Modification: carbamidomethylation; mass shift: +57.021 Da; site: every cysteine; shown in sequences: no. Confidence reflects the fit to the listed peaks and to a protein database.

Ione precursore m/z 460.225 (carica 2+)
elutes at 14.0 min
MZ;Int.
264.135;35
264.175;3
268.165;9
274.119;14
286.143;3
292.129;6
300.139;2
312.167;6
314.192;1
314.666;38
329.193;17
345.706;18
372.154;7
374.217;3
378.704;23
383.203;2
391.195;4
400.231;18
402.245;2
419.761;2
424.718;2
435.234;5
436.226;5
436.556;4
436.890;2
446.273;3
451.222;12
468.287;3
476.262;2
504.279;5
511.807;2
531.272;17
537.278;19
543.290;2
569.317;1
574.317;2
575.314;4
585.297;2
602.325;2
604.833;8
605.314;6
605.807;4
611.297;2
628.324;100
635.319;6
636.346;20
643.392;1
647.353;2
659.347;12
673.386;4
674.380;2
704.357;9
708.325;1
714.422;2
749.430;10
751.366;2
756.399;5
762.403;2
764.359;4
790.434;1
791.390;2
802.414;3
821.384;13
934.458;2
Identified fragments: 628.324 is y6, 314.666 is y6(2+), 264.135 is a2, 400.231 is y4, 531.272 is y5, 329.193 is y3, 274.119 is b2-H2O, 451.222 is prec-H2O(2+), 372.154 is b3-NH3, 292.129 is b2, 312.167 is y3-NH3, 300.139 is internal-PMA, 791.390 is y7, 611.297 is y6-NH3, 383.203 is y4-NH3
Ranking: {"QYPMAPGR": 0.99}
Chemical formula: C40H62N12O11S; Monoisotopic mass: 918.4382 Da; Matched intensity: 53%; Cleavages seen: 5 of 7; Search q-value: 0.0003; Protein match: Translation initiation factor IF-2 (infB, Q1DAM6); Position in protein: 398-405; Taxon: Myxococcus xanthus; Stretches of unproven order: P6-R8
Probable second peptide in the scan: VGEMISER (2+, m/z 460.73): 391.195 is y3, 504.279 is y4, 635.319 is y5, 764.359 is y6, 821.384 is y7

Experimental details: The material is from Myxococcus xanthus DK 1622. Sample details: strain: DK1622 background; material: cells. Cleaved with trypsin. Mass spectrometer Orbitrap Exploris 480, fragmentation HCD.